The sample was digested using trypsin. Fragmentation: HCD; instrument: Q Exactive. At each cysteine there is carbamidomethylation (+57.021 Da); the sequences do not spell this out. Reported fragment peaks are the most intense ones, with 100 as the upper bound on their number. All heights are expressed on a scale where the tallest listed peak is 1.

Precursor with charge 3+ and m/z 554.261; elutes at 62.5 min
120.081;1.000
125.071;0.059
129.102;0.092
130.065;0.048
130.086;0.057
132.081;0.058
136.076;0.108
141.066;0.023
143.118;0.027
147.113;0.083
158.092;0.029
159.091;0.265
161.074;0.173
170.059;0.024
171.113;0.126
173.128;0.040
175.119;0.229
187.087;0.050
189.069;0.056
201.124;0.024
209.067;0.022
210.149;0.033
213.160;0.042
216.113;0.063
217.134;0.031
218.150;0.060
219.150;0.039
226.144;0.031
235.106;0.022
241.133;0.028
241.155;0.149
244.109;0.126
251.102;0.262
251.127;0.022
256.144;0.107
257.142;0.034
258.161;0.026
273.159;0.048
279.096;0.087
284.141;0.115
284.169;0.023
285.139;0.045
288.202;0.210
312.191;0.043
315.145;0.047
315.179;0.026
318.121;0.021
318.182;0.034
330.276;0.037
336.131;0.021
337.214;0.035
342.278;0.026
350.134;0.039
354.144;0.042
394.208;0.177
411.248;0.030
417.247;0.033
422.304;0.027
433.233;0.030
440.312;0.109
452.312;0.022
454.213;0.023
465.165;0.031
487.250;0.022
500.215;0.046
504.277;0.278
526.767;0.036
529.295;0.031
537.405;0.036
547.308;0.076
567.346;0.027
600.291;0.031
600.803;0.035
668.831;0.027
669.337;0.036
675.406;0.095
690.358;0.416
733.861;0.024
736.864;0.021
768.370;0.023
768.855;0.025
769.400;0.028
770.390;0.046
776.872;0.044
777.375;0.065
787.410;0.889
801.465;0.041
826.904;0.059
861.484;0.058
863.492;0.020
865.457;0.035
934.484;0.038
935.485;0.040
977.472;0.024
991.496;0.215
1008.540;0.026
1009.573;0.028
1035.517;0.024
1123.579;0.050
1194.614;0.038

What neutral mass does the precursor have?
With 1.00728 as the proton mass, (m/z − 1.00728) × 3 = 1659.761 Da.

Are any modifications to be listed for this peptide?
No modifications to list.

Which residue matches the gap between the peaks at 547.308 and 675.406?
That is a gap of 128.098, so it matches lysine (K) (residue mass 128.095).

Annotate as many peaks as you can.
m/z 147.11: y1 +K
m/z 218.15: y2 +A
m/z 547.31: y5 +SEL
m/z 675.41: y6 +K
m/z 861.48: y7 +W
m/z 1123.58: y9 +DF
m/z 1194.61: y10 +A
m/z 189.07: b2 +GM
m/z 129.10: y1-18
m/z 130.09: y1-17
m/z 201.12: y2-17
m/z 529.30: y5-18
m/z 161.07: a2
m/z 350.13: internal DYA
m/z 120.08: F immonium
m/z 136.08: Y immonium
m/z 159.09: W immonium

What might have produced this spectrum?
GMDYADFWKSELAK
Est. probability: 0.99
Could also be: none close

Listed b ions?
b2.

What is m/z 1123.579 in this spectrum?
m/z: 1123.579 | Ion: y9 | Description: the last 9 residues (DFWKSELAK), charge 1+

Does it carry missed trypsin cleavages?
The enzyme failed to cut after K9, giving a count of 1.

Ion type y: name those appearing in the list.
y1, y2, y5, y6, y7, y9 and y10.